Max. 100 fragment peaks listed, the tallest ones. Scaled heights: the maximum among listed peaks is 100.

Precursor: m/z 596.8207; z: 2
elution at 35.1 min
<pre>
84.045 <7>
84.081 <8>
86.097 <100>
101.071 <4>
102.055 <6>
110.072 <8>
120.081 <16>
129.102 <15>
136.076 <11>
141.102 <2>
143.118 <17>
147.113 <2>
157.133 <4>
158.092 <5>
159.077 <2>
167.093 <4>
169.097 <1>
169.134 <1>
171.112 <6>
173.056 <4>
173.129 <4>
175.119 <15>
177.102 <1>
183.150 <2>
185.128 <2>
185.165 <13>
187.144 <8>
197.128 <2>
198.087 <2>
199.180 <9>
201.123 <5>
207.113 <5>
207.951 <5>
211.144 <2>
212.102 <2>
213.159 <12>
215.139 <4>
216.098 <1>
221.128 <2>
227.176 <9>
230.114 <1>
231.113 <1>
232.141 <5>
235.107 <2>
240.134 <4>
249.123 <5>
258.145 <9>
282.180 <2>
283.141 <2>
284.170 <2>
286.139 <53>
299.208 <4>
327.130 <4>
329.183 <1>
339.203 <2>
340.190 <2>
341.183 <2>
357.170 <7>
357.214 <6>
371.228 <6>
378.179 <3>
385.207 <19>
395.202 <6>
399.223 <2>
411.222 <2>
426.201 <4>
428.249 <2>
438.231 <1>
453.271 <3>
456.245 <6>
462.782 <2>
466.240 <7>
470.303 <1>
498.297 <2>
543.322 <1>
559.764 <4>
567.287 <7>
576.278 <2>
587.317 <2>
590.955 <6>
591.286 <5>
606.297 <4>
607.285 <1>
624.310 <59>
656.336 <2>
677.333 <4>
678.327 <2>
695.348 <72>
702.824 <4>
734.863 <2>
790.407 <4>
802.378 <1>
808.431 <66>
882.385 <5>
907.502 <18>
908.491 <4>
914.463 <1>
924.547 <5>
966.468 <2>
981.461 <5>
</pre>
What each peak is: [(86.097, "immonium L/I"), (695.348, "y7"), (808.431, "y8"), (624.310, "y6"), (286.139, "b3"), (385.207, "b4"), (907.502, "y9"), (175.119, "y1"), (185.165, "internal IV-28"), (213.159, "internal IV"), (136.076, "immonium Y"), (258.145, "a3"), (466.240, "y4"), (567.287, "y5"), (395.202, "y3"), (357.214, "a4"), (232.141, "y2"), (158.092, "y1-17"), (207.113, "internal AY-28"), (677.333, "y7-18"), (606.297, "y6-18"), (157.133, "internal LA-28"), (173.056, "b2"), (378.179, "y3-17"), (235.107, "internal AY"), (159.077, "internal GT"), (498.297, "b5"), (185.128, "internal LA"), (678.327, "y7-17"), (212.102, "internal AGT-18"), (230.114, "internal AGT"), (607.285, "y6-17")]
Best candidate: GDIVLAGTAYGR - almost certain
Modifications: none
Chemical formula: C52H85N15O17
Monoisotopic mass: 1191.6248 Da
Mass error: +1.7 ppm
Intensity explained: 65%
Backbone bonds with an ion: 10 of 11
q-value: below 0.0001
Observed mass: 1191.627 Da
Order taken from the database: G1-D2

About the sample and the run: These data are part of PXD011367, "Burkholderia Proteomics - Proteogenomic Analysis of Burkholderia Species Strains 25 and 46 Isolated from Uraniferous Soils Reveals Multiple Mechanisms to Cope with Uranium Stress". The sample was taken from Burkholderia sp. H5.7(2011). Conditions of this sample: strain: SRS-46; genome: SAMN08567954; material: cells; treatment: uranyl nitrate; dose: 1000 µM uranium; time: 1 day; medium: 4 M medium with 0.04% yeast extract. The digest was prepared with trypsin. Spectra were acquired on Q Exactive.